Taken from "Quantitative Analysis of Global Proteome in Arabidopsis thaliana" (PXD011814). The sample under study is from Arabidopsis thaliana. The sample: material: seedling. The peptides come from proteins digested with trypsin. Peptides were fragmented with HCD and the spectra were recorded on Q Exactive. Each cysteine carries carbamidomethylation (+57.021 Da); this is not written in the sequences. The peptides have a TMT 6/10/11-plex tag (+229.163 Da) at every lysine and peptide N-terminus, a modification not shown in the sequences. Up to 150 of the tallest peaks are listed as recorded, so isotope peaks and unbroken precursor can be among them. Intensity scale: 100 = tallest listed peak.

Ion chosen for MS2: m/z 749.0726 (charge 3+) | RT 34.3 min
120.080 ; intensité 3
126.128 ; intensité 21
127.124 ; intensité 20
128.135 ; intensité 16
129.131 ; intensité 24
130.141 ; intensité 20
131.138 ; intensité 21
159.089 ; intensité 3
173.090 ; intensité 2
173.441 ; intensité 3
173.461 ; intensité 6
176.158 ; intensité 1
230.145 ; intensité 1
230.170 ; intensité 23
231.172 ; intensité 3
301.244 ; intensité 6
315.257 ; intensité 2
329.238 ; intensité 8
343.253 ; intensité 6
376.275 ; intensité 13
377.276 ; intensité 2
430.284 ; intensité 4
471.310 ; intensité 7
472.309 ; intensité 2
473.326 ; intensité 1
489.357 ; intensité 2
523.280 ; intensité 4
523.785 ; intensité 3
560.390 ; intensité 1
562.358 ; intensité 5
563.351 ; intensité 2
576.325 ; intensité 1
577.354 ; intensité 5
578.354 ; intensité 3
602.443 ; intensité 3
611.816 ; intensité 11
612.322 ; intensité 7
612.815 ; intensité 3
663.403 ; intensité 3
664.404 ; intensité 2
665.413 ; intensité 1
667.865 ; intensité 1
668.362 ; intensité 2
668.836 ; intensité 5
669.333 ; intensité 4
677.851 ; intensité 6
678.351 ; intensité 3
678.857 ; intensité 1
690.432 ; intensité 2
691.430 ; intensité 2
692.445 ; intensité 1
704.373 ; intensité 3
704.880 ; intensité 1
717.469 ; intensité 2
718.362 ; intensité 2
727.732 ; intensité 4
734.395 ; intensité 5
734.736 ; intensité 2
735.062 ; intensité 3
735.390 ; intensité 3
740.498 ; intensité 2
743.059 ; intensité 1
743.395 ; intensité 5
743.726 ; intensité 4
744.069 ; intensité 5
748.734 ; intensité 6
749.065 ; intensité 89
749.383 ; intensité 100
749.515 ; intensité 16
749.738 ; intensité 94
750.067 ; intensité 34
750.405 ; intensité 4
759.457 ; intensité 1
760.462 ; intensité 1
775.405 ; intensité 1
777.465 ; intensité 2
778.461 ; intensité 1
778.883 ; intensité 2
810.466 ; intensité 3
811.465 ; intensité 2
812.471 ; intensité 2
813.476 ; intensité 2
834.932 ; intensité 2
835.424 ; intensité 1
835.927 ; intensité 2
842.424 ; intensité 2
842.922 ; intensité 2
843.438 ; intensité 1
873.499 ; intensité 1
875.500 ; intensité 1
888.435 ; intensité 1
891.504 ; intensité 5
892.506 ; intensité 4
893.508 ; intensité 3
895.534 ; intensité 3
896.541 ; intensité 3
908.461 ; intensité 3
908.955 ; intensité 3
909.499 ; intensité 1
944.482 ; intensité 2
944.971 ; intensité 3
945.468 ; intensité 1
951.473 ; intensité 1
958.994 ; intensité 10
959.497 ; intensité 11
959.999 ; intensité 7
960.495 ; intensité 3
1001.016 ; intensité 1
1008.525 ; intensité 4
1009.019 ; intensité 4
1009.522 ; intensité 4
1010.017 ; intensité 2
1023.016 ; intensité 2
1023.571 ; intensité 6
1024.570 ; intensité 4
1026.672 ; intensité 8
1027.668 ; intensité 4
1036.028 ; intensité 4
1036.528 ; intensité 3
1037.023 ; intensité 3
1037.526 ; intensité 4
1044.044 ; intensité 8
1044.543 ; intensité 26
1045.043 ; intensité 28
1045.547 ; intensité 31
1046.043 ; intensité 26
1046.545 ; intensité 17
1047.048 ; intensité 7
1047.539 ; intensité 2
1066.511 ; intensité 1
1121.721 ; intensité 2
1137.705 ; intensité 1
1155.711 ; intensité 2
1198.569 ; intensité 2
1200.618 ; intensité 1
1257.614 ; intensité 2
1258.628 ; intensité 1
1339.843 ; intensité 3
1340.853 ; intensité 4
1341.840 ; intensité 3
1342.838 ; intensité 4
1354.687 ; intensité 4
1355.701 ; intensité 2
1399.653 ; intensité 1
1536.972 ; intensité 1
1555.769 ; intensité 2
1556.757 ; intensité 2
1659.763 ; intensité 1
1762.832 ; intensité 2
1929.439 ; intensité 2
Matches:
#1 VTFISNPPDNVFTWK plus a sodium ion in place of a proton (+21.982 Da), site not determined: 90%
Assignments: 120.080 F immonium | 126.128 reporter | 127.124 reporter | 128.135 reporter | 129.131 reporter | 130.141 reporter | 131.138 reporter | 159.089 W immonium | 230.170 tag ion | 231.172 tag ion isotope | 301.244 a1+ | 329.238 b1+ | 376.275 y1+ | 377.276 y1+ isotope | 430.284 b2+ | 562.358 y2+ | 577.354 b3+ | 578.354 b3+ isotope | 663.403 y3+ | 664.404 y3+ isotope | 665.413 y3+ 2nd isotope | 668.836 y9-H2O++ | 669.333 y9-H2O++ isotope | 677.851 y9++ | 678.351 y9++ isotope | 678.857 y9++ 2nd isotope | 690.432 b4+ | 691.430 b4+ isotope | 743.059 precursor-H2O+++ | 743.395 precursor-NH3+++ | 743.726 precursor-NH3+++ isotope | 759.457 b5-H2O+ | 760.462 b5-H2O+ isotope | 777.465 b5+ | 778.461 b5+ isotope | 810.466 y4+ | 811.465 y4+ isotope | 812.471 y4+ 2nd isotope | 813.476 y4+ 3rd isotope | 834.932 y12++ | 873.499 b6-H2O+ | 891.504 b6+ | 892.506 b6+ isotope | 893.508 b6+ 2nd isotope | 908.461 y13++ | 908.955 y13++ isotope | 958.994 y14++ | 959.497 y14++ isotope | 959.999 y14++ 2nd isotope | 960.495 y14++ 3rd isotope | 1023.571 y6+ | 1024.570 y6+ isotope | 1354.687 y9+ | 1355.701 y9+ isotope | 1555.769 y11+